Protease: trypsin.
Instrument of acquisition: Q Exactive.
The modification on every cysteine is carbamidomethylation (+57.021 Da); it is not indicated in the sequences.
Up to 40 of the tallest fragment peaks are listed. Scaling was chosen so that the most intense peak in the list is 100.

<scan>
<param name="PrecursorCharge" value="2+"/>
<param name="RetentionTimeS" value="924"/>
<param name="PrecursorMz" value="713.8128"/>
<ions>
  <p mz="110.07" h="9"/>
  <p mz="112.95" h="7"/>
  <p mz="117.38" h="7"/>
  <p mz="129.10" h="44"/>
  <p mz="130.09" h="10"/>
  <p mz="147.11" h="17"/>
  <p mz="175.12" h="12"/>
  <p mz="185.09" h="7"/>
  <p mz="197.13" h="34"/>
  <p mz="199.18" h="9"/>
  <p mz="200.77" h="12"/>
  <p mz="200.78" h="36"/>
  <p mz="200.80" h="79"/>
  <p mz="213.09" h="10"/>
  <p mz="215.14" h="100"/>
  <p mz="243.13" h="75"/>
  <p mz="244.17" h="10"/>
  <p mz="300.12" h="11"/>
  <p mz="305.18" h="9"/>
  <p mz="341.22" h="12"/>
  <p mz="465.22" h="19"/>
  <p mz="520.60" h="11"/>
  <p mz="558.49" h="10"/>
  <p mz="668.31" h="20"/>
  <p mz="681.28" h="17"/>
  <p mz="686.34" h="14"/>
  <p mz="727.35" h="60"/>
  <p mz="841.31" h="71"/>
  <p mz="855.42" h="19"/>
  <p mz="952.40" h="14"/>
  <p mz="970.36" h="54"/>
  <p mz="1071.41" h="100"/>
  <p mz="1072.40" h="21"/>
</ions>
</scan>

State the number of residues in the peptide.
The peptide is 12 residues long.

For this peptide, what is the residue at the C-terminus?
That is lysine (K).

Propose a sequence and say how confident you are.
ELITECSECGTK
Match probability: 99%
Alternative assignments: none

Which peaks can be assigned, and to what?
147.11 → y1
305.18 → y3
465.22 → y4
681.28 → y6
841.31 → y7
970.36 → y8
1071.41 → y9
243.13 → b2
129.10 → y1-H2O
130.09 → y1-NH3
215.14 → a2

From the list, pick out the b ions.
b2.

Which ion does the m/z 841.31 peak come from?
At m/z 841.31: y7, corresponding to the last 7 residues (CSECGTK), charge 1+.